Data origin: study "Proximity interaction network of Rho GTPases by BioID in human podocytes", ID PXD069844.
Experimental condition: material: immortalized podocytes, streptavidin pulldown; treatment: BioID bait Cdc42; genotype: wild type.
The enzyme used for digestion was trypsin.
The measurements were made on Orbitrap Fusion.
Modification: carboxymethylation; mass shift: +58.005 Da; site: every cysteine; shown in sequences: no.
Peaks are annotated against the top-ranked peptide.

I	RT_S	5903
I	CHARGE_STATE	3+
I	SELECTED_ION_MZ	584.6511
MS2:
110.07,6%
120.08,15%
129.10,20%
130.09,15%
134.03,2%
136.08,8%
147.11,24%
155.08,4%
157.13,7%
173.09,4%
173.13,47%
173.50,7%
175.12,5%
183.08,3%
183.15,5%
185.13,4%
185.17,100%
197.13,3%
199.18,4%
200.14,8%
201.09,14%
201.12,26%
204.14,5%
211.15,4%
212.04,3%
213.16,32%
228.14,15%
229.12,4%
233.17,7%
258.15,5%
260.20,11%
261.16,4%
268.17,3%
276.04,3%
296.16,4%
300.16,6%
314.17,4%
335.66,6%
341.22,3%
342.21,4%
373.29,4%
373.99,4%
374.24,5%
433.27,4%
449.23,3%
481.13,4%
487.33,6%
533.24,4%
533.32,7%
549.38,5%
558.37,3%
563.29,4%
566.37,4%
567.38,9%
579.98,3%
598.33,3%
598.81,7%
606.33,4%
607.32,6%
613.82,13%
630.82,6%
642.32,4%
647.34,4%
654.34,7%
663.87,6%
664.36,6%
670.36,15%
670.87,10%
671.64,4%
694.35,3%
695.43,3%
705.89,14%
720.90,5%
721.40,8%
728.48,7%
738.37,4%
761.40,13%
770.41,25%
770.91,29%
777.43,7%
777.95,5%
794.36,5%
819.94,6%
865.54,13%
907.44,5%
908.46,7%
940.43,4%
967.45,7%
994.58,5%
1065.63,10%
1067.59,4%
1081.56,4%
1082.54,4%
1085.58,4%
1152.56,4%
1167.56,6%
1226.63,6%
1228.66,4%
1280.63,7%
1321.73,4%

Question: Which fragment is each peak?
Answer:
110.07: imm(H)
129.10: y1-H2O
130.09: y1-NH3
147.11: y1
185.17: a2
213.16: b2
260.20: y2
296.16: int EAL-H2O
300.16: int VEA
314.17: int EAL
341.22: int INL
342.21: b3
373.29: y3
433.27: y7^2
487.33: y4
533.32: y9^2
613.82: y10^2
670.36: y11^2
705.89: y12^2
728.48: y6
738.37: b13-NH3^2
761.40: y13-H2O^2
770.41: y13^2
770.91: y13^2 M+1
819.94: y14^2
865.54: y7
994.58: y8
1065.63: y9
1152.56: b10
1226.63: y10
1321.73: y11-H2O

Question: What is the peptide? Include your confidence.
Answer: LVEALCAEHQINLIK (secure, 99%)
Further peaks fit a co-eluting peptide: TVINIQDQFHAIVQK (3+, m/z 585.32): b2 201.12, y3 374.24, y5 558.37, y6 695.43, y9 1085.58